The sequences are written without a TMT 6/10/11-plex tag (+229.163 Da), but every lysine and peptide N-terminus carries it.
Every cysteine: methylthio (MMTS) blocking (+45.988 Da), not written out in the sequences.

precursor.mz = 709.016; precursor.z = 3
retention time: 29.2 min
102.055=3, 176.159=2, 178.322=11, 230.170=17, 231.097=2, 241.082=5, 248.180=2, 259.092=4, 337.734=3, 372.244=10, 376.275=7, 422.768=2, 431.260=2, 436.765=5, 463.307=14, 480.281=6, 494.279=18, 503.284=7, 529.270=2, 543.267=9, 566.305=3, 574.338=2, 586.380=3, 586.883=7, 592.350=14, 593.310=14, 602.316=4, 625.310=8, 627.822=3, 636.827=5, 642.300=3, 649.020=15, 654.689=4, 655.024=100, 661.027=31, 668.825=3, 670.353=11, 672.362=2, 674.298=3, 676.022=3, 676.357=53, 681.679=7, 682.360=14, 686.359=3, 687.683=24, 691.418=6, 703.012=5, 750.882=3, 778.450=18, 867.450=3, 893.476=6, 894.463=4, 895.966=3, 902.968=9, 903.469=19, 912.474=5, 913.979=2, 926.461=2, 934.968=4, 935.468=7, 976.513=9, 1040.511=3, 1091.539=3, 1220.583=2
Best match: SKS[+79.9663]EDM[+15.9949]DSVESK (80%); alternatively S[+79.9663]KSEDM[+15.9949]DSVESK (20%)
Protein match: Activating transcription factor 7-interacting protein 1 (Atf7ip, Q7TT18) | Residues: 591-602 | Neutral mass: 2124.026 Da
Peak annotations (first sequence):
102.055=3 E immonium, 176.159=2 ?, 178.322=11 ?, 230.170=17 intact tag, 231.097=2 ?, 241.082=5 ?, 248.180=2 ?, 259.092=4 ?, 337.734=3 b2^2+, 372.244=10 b3-H3PO4^2+, 376.275=7 y1, 422.768=2 ?, 431.260=2 ?, 436.765=5 b4-H3PO4^2+, 463.307=14 y2, 480.281=6 ?, 494.279=18 b5-H3PO4^2+, 503.284=7 ?, 529.270=2 ?, 543.267=9 b5^2+, 566.305=3 ?, 574.338=2 y3-H2O, 586.380=3 ?, 586.883=7 ?, 592.350=14 y3, 593.310=14 ?, 602.316=4 ?, 625.310=8 b7-H3PO4^2+, 627.822=3 ?, 636.827=5 ?, 642.300=3 ?, 649.020=15 ?, 654.689=4 ?, 655.024=100 ?, 661.027=31 ?, 668.825=3 b8-H3PO4^2+, 670.353=11 ?, 672.362=2 ?, 674.298=3 b7^2+, 676.022=3 ?, 676.357=53 prec-H3PO4^3+, 681.679=7 ?, 682.360=14 ?, 686.359=3 ?, 687.683=24 prec-CH4SO^3+, 691.418=6 y4, 703.012=5 prec-H2O^3+, 750.882=3 ?, 778.450=18 y5, 867.450=3 ?, 893.476=6 y6, 894.463=4 ?, 895.966=3 ?, 902.968=9 ?, 903.469=19 ?, 912.474=5 ?, 913.979=2 ?, 926.461=2 ?, 934.968=4 ?, 935.468=7 ?, 976.513=9 y7-CH4SO, 1040.511=3 y7, 1091.539=3 y8-CH4SO, 1220.583=2 y9-CH4SO

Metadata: Taxonomy: Mus musculus. The sample: strain: C57BL/6J; material: quadriceps muscle; extract: TiO2 phosphopeptide enrichment (acetyl-lysine flow-through); sex: female; mixed groups: young, aged, aged + Corylin, pooled reference. The protease used was trypsin. Tandem mass spectra were obtained on Orbitrap Fusion Lumos.